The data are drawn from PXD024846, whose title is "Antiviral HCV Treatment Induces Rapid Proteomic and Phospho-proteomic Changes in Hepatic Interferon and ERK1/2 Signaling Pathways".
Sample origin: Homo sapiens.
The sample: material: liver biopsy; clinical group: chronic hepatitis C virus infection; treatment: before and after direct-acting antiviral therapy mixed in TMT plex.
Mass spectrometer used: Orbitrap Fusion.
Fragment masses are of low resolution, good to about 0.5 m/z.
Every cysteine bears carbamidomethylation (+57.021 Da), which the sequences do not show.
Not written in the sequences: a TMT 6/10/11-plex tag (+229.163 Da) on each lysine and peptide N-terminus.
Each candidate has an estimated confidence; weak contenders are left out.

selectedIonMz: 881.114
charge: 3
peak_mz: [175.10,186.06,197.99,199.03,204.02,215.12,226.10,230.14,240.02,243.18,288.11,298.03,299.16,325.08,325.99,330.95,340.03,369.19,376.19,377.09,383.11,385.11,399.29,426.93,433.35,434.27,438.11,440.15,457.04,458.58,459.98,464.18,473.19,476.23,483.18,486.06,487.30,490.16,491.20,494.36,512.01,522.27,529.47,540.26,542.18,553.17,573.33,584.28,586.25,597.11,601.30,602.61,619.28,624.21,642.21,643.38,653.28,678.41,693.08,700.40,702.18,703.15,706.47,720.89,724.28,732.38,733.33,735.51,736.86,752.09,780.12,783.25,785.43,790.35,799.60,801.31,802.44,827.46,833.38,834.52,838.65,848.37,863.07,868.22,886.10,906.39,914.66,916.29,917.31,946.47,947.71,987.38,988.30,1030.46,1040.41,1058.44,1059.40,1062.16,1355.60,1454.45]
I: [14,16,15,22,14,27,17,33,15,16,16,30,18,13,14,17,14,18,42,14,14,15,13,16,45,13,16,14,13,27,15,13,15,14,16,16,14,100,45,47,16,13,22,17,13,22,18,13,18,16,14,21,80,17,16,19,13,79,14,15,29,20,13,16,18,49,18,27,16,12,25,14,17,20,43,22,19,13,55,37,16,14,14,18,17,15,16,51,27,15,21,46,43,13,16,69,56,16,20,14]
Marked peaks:
376.19	y1
433.35	y2
490.16	y3
619.28	y4
732.38	y5
833.38	y6
946.47	y7
702.18	b4
801.31	b5
916.29	b6
987.38	b7
494.36	b7(2+)
1058.44	b8
473.19	y3-NH3
601.30	y4-H2O
440.15	b2-H2O
1040.41	b8-H2O
1355.60	b11-H3PO4
678.41	b11-H3PO4(2+)
799.60	b13-H3PO4(2+)
906.39	b15-H3PO4(2+)
1030.46	a8
377.09	y1 M+1
434.27	y2 M+1
733.33	y5 M+1
834.52	y6 M+1
917.31	b6 M+1
1059.40	b8 M+1
Proposed peptides:
- EVDEVDAALS[Phospho]DLEITLEGGK (99%)
Molecular formula: C105[13C]8H188N23[15N]2O44P
Theoretical neutral mass: 2640.3189 Da
Explained intensity: 45%
Backbone bonds with an ion: 12 of 19
From protein: Fermitin family homolog 2 (FERMT2, Q96AC1)
Location: 342-361
Species: Homo sapiens
Residues the ladder does not order: E1-E4, L9-E13